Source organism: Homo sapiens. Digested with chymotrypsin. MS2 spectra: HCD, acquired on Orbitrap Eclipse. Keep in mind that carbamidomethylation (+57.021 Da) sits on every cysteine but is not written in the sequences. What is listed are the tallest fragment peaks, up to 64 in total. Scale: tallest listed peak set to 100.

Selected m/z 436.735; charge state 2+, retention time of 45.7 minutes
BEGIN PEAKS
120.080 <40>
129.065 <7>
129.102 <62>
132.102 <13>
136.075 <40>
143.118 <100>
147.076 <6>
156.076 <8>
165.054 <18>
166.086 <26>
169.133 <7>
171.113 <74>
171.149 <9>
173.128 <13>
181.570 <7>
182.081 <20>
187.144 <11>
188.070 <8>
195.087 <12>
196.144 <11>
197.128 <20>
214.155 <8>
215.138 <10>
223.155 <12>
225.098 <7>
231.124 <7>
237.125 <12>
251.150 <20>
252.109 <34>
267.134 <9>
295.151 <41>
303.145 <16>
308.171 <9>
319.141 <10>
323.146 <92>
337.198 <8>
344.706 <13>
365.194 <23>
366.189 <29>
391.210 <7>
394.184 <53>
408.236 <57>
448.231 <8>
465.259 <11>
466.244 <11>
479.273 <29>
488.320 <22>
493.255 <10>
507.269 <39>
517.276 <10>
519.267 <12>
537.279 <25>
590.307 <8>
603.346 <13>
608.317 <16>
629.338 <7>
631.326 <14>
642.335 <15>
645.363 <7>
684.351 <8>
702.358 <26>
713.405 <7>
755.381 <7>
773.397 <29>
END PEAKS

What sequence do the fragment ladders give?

The neutral mass calculated from the precursor m/z 436.735 and charge 2+ is 871.455 Da.

y series, read from the C-terminus, starting from water plus a proton (19.018):
y1 166.086: +147.068 = F
y2 267.134: +101.048 = T
y4 517.276: +250.142 = a gap that may be H + L/I (this step gives no order)
y 631.326: +114.050 = perhaps N, or G + G
y 702.358: +71.032 = A
y 773.397: +71.039 = A
Subtracting the last y ion from MH+: 99.07 = V

b ladder (N-terminus first), start = proton (1.007):
b2 171.113: +170.106 = a gap that may be A + V, or G + L/I (this step gives no order)
b 493.255: +322.142 = a gap (residues unknown)
Beyond the last b ion, up to the whole peptide (MH+, less water): 361.20 = a gap (residues unknown)

b 493.255 plus y 517.276 differs from the neutral mass plus two protons by 137.06 = H
b 493.255 plus y 267.134 differs from the neutral mass plus two protons by 113.08 = L/I

These singly charged ions give only part of the sequence: VAA[gap 114.050]HLTF. L is written for L/I.

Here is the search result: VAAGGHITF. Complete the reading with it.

GG weighs 114.043, for the gap of 114.050.
Peptide mass: 871.455 Da (calculated).

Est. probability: 0.99
Ion assignments:
  120.08 F immonium
  143.12 a(2)
  166.09 y(1)
  171.11 b(2)
  214.16 a(3)
  252.11 internal GGH
  267.13 y(2)
  308.17 internal GHI
  323.15 internal AGGH
  365.19 internal GGHI
  465.26 a(6)
  493.26 b(6)
  517.28 y(4)
  631.33 y(6)
  684.35 y(7)-H2O
  702.36 y(7)
  755.38 y(8)-H2O
  773.40 y(8)